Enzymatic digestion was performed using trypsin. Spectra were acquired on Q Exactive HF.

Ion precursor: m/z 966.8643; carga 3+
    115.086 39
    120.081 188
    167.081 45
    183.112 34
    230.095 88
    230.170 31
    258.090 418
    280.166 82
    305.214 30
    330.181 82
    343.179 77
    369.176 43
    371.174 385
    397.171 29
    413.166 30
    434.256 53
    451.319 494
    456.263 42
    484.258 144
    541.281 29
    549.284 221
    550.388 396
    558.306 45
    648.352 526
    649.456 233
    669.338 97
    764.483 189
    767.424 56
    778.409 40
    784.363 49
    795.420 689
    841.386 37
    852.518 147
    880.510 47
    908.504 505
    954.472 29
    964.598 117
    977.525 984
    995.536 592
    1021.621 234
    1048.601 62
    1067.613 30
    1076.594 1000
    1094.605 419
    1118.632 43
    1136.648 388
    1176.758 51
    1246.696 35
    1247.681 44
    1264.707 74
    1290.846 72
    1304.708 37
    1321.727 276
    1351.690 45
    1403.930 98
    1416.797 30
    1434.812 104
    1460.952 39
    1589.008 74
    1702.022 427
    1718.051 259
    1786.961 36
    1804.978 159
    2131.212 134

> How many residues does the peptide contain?
It has 21 residues.

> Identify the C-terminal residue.
Lysine, i.e. K.

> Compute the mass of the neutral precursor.
The value is 2897.571 Da, the product of (m/z − 1.00728) and 3.

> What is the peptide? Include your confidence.
[+304.2071]-EDVFLSVPC[+57.0215]ILGQN[+0.9840]GISDVVK[+304.2071]
Est. probability: 0.99

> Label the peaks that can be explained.
  451.319 y1
  550.388 y2
  649.456 y3
  764.483 y4
  964.598 y6
  1021.621 y7
  1136.648 y8
  1264.707 y9
  1321.727 y10
  1434.812 y11
  1804.978 y14
  434.256 b1
  549.284 b2
  648.352 b3
  795.420 b4
  908.504 b5
  995.536 b6
  1094.605 b7
  1351.690 b9
  1118.632 y8-H2O
  1246.696 y9-H2O
  1247.681 y9-NH3
  1304.708 y10-NH3
  1416.797 y11-H2O
  1786.961 y14-H2O
  977.525 b6-H2O
  1076.594 b7-H2O
  767.424 a4
  880.510 a5
  230.095 int PC[+57.0215]-CO
  258.090 int PC[+57.0215]
  371.174 int PC[+57.0215]I
  484.258 int PC[+57.0215]IL
  541.281 int PC[+57.0215]ILG
  669.338 int PC[+57.0215]ILGQ
  120.081 imm. F
  305.214 tag ion